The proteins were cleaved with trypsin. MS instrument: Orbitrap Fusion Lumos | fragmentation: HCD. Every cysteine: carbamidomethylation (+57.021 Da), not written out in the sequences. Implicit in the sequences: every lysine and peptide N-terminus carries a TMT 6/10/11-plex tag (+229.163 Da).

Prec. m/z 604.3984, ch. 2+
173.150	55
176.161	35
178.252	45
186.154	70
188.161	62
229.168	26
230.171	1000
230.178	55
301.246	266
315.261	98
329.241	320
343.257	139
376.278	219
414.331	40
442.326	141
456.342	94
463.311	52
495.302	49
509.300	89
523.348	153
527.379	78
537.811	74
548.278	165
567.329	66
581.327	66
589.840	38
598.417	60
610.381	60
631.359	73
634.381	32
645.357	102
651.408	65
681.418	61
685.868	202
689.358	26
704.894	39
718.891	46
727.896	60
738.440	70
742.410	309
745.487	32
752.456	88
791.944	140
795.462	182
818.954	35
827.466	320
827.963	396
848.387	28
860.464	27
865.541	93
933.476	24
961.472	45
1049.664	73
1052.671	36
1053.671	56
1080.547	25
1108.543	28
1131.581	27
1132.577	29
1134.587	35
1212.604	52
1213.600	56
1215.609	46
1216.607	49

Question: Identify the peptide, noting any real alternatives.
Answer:
1. IIAAFSK, 0.99

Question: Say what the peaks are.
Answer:
| m/z | ion |
|---|---|
| 376.278 | y1 |
| 463.311 | y2 |
| 610.381 | y3 |
| 681.418 | y4 |
| 752.456 | y5 |
| 865.541 | y6 |
| 343.257 | b1 |
| 456.342 | b2 |
| 527.379 | b3 |
| 598.417 | b4 |
| 745.487 | b5 |
| 315.261 | a1 |
| 230.171 | whole tag |

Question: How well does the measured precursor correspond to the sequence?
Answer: m/z (calc) = 604.3944; error = +6.7 ppm.

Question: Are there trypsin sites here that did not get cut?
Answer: No missed sites.

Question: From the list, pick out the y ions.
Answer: y1, y2, y3, y4, y5 and y6.

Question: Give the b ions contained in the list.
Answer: b1, b2, b3, b4 and b5.